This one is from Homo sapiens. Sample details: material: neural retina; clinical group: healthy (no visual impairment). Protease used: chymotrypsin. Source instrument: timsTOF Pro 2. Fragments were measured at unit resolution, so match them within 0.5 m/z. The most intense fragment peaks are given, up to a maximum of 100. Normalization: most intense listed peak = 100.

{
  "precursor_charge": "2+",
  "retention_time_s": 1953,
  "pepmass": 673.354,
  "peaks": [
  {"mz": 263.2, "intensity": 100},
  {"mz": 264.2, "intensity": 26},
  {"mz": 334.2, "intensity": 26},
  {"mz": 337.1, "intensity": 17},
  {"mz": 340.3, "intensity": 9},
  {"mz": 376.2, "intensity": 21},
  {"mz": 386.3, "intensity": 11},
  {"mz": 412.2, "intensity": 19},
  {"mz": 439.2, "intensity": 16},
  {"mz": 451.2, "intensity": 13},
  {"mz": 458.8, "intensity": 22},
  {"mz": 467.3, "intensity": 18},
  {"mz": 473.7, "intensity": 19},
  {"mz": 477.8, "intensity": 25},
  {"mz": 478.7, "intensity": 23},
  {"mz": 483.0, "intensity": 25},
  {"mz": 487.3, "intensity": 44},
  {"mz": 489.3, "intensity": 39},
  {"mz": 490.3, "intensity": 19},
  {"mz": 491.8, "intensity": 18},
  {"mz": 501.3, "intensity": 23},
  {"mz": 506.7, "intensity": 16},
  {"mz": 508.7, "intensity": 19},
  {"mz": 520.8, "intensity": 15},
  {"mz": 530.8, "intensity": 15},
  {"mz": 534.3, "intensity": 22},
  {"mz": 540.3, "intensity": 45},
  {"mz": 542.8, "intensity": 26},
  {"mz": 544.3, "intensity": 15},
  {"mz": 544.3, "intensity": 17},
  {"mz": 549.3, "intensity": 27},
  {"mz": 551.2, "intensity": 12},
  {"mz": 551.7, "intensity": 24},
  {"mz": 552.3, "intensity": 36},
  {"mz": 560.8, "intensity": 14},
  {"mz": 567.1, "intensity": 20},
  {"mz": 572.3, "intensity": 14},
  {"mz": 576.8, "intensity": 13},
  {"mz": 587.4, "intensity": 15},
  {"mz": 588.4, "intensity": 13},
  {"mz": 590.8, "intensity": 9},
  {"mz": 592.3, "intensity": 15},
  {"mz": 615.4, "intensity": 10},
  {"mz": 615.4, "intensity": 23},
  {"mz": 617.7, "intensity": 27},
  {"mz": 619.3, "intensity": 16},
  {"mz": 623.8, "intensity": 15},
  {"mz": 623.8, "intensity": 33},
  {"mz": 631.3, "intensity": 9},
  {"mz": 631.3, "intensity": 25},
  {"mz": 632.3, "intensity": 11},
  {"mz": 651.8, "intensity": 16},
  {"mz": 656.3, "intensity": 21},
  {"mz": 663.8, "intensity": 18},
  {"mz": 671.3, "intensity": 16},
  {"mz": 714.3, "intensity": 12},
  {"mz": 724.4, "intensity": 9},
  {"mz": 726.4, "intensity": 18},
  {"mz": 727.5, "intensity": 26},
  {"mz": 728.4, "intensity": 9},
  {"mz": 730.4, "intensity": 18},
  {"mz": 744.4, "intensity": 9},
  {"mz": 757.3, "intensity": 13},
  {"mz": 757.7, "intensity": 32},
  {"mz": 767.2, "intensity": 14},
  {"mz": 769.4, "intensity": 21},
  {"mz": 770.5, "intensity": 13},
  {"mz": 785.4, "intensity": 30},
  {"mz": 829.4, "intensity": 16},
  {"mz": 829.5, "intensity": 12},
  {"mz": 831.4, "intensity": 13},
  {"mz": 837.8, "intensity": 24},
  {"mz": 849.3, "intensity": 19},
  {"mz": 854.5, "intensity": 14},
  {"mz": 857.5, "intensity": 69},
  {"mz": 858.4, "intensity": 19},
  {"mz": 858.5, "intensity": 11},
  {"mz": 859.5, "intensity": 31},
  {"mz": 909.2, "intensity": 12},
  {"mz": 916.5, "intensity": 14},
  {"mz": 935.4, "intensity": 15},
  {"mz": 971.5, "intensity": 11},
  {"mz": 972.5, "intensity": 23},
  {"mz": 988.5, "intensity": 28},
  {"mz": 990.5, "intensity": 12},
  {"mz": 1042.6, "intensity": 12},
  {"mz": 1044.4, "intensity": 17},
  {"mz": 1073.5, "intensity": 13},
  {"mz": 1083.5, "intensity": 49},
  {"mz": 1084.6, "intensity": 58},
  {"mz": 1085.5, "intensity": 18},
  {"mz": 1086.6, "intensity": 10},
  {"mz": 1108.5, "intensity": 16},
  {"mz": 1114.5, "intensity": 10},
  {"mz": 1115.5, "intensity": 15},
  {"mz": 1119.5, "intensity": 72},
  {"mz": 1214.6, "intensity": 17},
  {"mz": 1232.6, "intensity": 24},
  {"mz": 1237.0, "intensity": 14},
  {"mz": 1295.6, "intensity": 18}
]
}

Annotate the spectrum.
263.2 y2; 1119.5 y9; 857.5 b7; 1083.5 b9; 487.3 b4; 489.3 y4; 859.5 y7; 988.5 y8; 1232.6 y10; 615.4 b5; 858.4 b7 M+1; 1214.6 y10-H2O; 971.5 y8-NH3; 340.3 b3-H2O

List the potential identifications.
ILMEKIEPEPF
Assignment confidence: 99%
Next best: none

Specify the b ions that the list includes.
b4, b5, b7 and b9.

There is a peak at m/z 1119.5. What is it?
At m/z 1119.5 the ion is y9, which denotes the last 9 residues (MEKIEPEPF), charge 1+.

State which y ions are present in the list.
y2, y4, y7, y8, y9 and y10.